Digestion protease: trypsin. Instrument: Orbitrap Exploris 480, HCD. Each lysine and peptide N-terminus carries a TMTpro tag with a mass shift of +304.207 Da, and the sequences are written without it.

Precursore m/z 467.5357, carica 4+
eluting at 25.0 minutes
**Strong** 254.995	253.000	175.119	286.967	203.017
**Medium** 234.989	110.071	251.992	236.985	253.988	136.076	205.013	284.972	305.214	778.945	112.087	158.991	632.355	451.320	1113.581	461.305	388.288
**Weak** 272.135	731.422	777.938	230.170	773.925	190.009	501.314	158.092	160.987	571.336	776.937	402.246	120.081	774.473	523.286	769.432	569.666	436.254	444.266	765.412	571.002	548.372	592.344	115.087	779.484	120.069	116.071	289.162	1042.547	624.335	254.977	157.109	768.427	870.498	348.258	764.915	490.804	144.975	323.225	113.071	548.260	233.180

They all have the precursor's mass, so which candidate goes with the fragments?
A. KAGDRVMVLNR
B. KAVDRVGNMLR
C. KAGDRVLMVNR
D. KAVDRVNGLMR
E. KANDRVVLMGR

Answer: A

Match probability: 0.99
Assignments:
m/z 112.087: immonium R-17
m/z 157.109: y1-18
m/z 158.092: y1-17
m/z 175.119: y1
m/z 272.135: y2-17
m/z 289.162: y2
m/z 305.214: intact tag
m/z 402.246: y3
m/z 444.266: y7^2
m/z 490.804: b4^2
m/z 501.314: y4
m/z 632.355: y5
m/z 731.422: y6
m/z 870.498: y7-17
m/z 1042.547: y9-17
m/z 1113.581: y10-17